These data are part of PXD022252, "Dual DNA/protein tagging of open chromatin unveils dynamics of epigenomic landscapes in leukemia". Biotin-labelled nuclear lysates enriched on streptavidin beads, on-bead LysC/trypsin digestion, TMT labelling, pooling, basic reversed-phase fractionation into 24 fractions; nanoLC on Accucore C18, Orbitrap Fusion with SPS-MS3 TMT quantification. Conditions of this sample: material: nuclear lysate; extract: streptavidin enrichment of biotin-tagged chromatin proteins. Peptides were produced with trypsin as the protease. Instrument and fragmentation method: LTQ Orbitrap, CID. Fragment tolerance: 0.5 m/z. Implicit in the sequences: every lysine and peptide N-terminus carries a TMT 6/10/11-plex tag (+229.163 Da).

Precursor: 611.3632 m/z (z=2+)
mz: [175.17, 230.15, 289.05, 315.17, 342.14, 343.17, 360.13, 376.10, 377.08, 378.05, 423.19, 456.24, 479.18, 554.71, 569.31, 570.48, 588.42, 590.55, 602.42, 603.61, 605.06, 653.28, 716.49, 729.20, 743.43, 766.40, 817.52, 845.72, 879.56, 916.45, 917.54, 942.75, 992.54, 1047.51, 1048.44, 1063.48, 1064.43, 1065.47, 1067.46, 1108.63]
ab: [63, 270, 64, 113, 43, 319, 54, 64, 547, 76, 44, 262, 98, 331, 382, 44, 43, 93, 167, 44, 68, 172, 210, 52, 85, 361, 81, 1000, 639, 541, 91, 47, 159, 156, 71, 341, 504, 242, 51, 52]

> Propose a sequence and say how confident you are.
LLLFEAMR (very high)

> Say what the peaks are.
175.17 → y1
377.08 → y3
653.28 → y5
766.40 → y6
879.56 → y7
343.17 → b1
456.24 → b2
569.31 → b3
716.49 → b4
916.45 → b6
1047.51 → b7
289.05 → y2-NH3
360.13 → y3-NH3
315.17 → a1
817.52 → a5
602.42 → precursor-H2O 2+
378.05 → y3 isotope
570.48 → b3 isotope
917.54 → b6 isotope
1048.44 → b7 isotope

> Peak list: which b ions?
b1, b2, b3, b4, b6 and b7.

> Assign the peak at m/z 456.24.
Assignment for m/z 456.24: b2, i.e. the first 2 residues (LL), charge 1+.

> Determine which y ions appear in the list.
y1, y3, y5, y6 and y7.